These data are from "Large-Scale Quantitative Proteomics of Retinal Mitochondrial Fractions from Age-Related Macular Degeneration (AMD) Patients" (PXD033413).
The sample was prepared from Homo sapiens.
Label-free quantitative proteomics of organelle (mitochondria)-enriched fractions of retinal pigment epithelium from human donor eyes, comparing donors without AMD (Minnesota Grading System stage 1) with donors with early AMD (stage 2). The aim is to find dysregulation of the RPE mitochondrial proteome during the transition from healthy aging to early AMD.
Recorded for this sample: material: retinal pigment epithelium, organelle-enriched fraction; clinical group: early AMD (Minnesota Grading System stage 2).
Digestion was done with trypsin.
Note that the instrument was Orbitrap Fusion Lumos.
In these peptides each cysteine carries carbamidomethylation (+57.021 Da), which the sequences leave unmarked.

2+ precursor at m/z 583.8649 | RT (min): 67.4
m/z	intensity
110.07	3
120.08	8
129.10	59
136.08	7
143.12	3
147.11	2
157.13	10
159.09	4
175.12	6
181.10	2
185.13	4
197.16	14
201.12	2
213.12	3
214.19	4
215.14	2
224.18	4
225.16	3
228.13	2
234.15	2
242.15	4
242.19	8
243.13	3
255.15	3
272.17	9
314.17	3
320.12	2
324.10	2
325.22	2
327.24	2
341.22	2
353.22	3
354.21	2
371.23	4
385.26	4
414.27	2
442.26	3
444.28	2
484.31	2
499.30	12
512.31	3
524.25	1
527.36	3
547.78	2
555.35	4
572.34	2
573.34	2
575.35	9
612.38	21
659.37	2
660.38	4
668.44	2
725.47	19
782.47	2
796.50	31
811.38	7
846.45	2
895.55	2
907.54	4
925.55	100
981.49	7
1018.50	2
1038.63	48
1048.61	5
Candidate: KIEALLNLPR
Posterior probability: 99%
Could also be: none found
Mods: none | Chemical formula: C53H95N15O14 | Monoisotopic mass: 1165.7183 Da | Precursor error: -2.6 ppm | Share of listed intensity explained: 66% | Bond coverage: 9 of 9 | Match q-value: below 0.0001 | Neutral mass: 1165.715 Da | Stretches of unproven order: none
What each peak is: int. AL-CO (157.13), y1+ (175.12), int. AL (185.13), a2+ (214.19), int. IE-CO (215.14), b2-H2O+ (224.18), b2-NH3+ (225.16), int. LN (228.13), b2+ (242.19), int. IE (243.13), y2-NH3+ (255.15), y2+ (272.17), int. IEA (314.17), int. LLN (341.22), b3-H2O+ (353.22), b3+ (371.23), y3+ (385.26), a4+ (414.27), b4+ (442.26), y4+ (499.30), a5+ (527.36), b5+ (555.35), p-NH3++ (575.35), y5+ (612.38), b6+ (668.44), y6+ (725.47), y7+ (796.50), y8-H2O+ (907.54), y8+ (925.55), y9+ (1038.63)